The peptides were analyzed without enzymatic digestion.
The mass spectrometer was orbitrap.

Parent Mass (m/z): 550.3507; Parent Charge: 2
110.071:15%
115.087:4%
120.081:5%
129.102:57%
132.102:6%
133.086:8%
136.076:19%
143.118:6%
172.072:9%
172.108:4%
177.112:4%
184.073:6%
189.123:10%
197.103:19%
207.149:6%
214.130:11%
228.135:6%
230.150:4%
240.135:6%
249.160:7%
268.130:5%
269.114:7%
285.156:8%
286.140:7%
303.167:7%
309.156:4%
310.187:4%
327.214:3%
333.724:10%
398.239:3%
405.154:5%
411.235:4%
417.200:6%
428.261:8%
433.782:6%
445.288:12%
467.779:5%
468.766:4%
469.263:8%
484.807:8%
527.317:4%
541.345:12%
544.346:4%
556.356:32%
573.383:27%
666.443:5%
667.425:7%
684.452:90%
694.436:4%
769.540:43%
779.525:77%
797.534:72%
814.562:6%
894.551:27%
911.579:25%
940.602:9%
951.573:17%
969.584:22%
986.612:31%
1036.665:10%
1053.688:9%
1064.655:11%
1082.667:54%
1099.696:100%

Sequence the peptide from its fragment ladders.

Precursor m/z 550.3507 at 2+ works out to 1098.687 Da neutral mass.

y-ion ladder, read starting at the C-terminus, from H2O plus a proton (19.018):
y1 132.102: +113.084 = L/I
y2 189.123: +57.021 = G
y3 303.167: +114.044 = N
y5 544.346: +241.179 = a gap (could be K + L/I, in either order)
Taking the last y ion from MH+ leaves 555.35 = a stretch of undetermined residues

Here is the b series, read from the N-terminus and starting from a proton (1.007):
b2 214.130: +213.123 = a gap (could be G + R, or N + V, in either order)
b3 327.214: +113.084 = L/I
b4 428.261: +101.047 = T
b5 556.356: +128.095 = K
b6 684.452: +128.096 = K
b7 797.534: +113.082 = L/I
b8 911.579: +114.045 = N
The whole peptide (MH+ - H2O) lies 170.10 above the last b ion, matching a gap (could be A + V, or G + L/I, in either order)

What the steps support is {213.123}LTKKLNGL; they leave the rest open. Leu and Ile weigh the same, so both are written L.

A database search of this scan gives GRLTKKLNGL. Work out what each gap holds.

The gap of 213.123 is GR, calculated 213.123.
The peptide's calculated mass is 1098.687 Da.

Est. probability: 0.99
Annotation: y(1) (132.102) | y(2) (189.123) | y(3) (303.167) | y(5) (544.346) | b(2) (214.130) | b(3) (327.214) | b(4) (428.261) | b(5) (556.356) | b(6) (684.452) | b(7) (797.534) | b(8) (911.579) | b(9)^2 (484.807) | y(3)-18 (285.156) | y(3)-17 (286.140) | y(4)-18 (398.239) | y(5)-17 (527.317) | b(2)-17 (197.103) | b(3)-17 (310.187) | b(4)-17 (411.235) | b(6)-18 (666.443) | b(6)-17 (667.425) | b(6)-18^2 (333.724) | b(7)-18 (779.525) | b(8)-17 (894.551) | b(9)-17 (951.573) | a(7) (769.540) | p-18^2 (541.345) | p (1099.696) | internal NG (172.072) | internal LN (228.135) | internal TK (230.150)